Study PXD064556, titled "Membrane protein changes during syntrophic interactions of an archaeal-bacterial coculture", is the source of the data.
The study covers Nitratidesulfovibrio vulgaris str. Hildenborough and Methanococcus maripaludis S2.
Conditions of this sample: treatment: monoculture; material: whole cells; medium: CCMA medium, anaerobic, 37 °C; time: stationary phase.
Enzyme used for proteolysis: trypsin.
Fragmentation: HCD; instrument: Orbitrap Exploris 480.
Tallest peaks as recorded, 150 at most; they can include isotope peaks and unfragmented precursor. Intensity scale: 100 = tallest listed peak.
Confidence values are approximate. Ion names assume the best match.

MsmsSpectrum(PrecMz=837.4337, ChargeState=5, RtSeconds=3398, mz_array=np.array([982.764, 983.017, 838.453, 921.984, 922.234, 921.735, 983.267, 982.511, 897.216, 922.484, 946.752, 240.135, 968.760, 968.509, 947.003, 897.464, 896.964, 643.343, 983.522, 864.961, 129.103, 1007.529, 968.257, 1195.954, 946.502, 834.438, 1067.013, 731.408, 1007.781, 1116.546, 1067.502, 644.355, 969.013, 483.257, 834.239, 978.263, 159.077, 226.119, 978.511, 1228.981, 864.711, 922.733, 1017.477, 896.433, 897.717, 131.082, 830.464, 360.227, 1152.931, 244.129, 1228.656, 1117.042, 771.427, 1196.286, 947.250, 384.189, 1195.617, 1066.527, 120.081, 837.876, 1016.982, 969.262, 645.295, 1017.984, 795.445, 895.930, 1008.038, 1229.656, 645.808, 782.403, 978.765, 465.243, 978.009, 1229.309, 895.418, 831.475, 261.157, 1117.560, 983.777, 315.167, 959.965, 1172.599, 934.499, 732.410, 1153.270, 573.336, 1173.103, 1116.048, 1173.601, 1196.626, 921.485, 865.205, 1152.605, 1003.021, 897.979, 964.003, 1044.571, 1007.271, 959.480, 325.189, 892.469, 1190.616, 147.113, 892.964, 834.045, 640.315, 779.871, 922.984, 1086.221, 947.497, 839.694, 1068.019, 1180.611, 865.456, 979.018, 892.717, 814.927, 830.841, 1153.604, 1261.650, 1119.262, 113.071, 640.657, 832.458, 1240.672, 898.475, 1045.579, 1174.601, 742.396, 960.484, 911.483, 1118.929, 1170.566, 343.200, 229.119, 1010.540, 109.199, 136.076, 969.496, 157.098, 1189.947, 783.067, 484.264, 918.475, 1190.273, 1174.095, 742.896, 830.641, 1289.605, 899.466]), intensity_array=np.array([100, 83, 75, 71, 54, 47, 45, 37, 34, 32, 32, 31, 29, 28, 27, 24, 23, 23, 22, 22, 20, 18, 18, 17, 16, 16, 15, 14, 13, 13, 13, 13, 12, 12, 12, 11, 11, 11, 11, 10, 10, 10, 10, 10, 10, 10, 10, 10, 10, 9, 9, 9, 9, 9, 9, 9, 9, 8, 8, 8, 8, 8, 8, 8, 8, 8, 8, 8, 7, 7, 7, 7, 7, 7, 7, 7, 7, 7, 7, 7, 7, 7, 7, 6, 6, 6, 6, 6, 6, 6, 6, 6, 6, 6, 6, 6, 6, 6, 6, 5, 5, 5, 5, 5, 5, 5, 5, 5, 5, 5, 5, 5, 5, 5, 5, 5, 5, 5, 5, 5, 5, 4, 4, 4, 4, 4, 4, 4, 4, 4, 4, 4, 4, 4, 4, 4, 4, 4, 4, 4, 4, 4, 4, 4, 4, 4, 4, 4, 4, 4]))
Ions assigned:
ion	m/z
Imm-F	120.081
y1-H2O	129.103
y2²⁺	131.082
Imm-Y	136.076
y1	147.113
b2	159.077
b3-H2O	240.135
y2-NH3	244.129
y2	261.157
b4	315.167
y3-NH3	343.200
y3	360.227
b5-H2O	384.189
b6-H2O	483.257
b6-H2O isotope	484.264
y6	643.343
b25³⁺	832.458
parent-NH3⁵⁺	834.045
parent-NH3⁵⁺ isotope	834.239
parent-NH3⁵⁺ 2nd isotope	834.438
y16²⁺	895.418
b10-H2O	911.483
y8	934.499
y17²⁺	959.480
y18²⁺	1016.982
y18²⁺ isotope	1017.477
y18²⁺ 2nd isotope	1017.984
y19²⁺	1066.527
y20²⁺	1116.048
y20²⁺ isotope	1116.546
y20²⁺ 2nd isotope	1117.042
y21²⁺	1172.599
y21²⁺ isotope	1173.103
y21²⁺ 2nd isotope	1173.601
y21²⁺ 3rd isotope	1174.095
Match: GTVGSVVETVIDRAIADGVIVVDKTMSSGFNMYKPADVNK
How sure: probable, 90%
Intensity explained: 18% | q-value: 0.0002 | From protein: Methyl-coenzyme M reductase subunit beta (mcrB, Q6LWZ9) | Protein positions: 262-301 | Taxon: Methanococcus maripaludis | Observed mass: 4182.132 Da